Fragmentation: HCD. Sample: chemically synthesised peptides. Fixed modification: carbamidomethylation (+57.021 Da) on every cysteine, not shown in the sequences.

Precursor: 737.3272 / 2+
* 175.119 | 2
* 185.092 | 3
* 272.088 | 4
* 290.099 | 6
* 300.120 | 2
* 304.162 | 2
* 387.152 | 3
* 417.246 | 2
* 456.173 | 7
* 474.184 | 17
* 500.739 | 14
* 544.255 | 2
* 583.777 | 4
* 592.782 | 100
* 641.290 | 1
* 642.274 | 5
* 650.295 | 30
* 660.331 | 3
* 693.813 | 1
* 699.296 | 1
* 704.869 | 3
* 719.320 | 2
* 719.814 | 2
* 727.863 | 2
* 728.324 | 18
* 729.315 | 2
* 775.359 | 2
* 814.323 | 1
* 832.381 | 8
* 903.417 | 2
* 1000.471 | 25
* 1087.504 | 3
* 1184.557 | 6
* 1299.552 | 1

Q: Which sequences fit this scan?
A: SSDPSPAGDNEIER (99%)

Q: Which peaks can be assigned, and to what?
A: 175.119 = y1 | 304.162 = y2 | 417.246 = y3 | 660.331 = y5 | 775.359 = y6 | 832.381 = y7 | 903.417 = y8 | 1000.471 = y9 | 500.739 = y9^2+ | 1087.504 = y10 | 544.255 = y10^2+ | 1184.557 = y11 | 592.782 = y11^2+ | 650.295 = y12^2+ | 693.813 = y13^2+ | 290.099 = b3 | 387.152 = b4 | 474.184 = b5 | 642.274 = b7 | 699.296 = b8 | 814.323 = b9 | 583.777 = y11-18^2+ | 641.290 = y12-18^2+ | 272.088 = b3-18 | 456.173 = b5-18 | 728.324 = precursor-18^2+ | 185.092 = int PS | 300.120 = int SDP